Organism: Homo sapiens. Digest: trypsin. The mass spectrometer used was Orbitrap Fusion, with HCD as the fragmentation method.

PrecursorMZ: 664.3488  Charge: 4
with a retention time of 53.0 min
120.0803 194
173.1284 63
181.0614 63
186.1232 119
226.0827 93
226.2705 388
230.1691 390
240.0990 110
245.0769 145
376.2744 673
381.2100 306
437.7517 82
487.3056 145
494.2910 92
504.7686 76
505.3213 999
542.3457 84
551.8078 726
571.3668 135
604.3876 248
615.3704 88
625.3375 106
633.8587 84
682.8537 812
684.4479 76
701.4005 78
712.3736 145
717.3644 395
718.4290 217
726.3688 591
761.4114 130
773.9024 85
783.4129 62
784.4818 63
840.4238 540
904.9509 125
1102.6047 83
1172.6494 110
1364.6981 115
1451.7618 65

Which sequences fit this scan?
(tmt)-YRPDLIDFDSLDEQNVEK(tmt)
How sure: 0.99

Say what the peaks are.
376.2744	y1
505.3213	y2
604.3876	y3
718.4290	y4
761.4114	b4
381.2100	b4++
437.7517	b5++
494.2910	b6++
1102.6047	b7
551.8078	b7++
625.3375	b8++
1364.6981	b9
682.8537	b9++
726.3688	b10++
840.4238	b12++
904.9509	b13++
487.3056	y2-H2O
701.4005	y4-NH3
717.3644	b10-H2O++
773.9024	b11-H2O++
245.0769	int(DE)
120.0803	F immonium
230.1691	tag ion

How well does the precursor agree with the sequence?
The calculated m/z is 664.3483, so the error is +0.7 ppm.